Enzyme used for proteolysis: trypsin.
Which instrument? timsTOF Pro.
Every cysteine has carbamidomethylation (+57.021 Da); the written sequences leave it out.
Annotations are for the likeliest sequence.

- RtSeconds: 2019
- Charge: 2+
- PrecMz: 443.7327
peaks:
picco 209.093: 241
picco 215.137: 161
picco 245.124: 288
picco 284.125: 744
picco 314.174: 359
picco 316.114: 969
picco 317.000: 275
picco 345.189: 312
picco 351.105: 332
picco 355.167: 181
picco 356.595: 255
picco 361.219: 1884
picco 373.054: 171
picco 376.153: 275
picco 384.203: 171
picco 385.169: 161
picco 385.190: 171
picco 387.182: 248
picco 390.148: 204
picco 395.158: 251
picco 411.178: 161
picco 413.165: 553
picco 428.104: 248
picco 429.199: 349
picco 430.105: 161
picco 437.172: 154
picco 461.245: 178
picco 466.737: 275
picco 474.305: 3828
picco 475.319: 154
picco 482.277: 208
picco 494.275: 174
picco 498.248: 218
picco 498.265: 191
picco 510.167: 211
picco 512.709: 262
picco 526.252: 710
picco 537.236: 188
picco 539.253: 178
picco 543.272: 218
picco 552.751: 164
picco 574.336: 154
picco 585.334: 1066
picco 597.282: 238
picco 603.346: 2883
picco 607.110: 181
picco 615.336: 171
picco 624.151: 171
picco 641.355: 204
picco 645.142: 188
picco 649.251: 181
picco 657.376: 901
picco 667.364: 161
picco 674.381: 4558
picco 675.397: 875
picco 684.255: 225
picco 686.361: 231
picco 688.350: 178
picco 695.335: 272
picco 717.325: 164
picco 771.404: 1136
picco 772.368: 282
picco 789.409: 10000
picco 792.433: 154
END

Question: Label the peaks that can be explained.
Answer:
m/z 361.219: y3
m/z 474.305: y4
m/z 603.346: y5
m/z 674.381: y6
m/z 789.409: y7
m/z 284.125: b3
m/z 413.165: b4
m/z 526.252: b5
m/z 245.124: y2-NH3
m/z 585.334: y5-H2O
m/z 771.404: y7-H2O
m/z 395.158: b4-H2O
m/z 385.169: a4
m/z 316.114: DAE internal
m/z 429.199: DAEI internal

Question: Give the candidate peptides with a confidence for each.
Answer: PDAEIVSR
Est. probability: 0.99

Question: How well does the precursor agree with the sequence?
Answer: Calculated m/z 443.7351 implies an error of -5.4 ppm.

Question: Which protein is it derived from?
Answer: ATP-dependent DNA helicase (CCNA_00694, A0A0H3C6D8), residues 144 to 151.

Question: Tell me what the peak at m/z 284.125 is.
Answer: m/z 284.125 is assigned as b3, that is, the first 3 residues (PDA), charge 1+.

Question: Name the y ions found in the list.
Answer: y3, y4, y5, y6 and y7.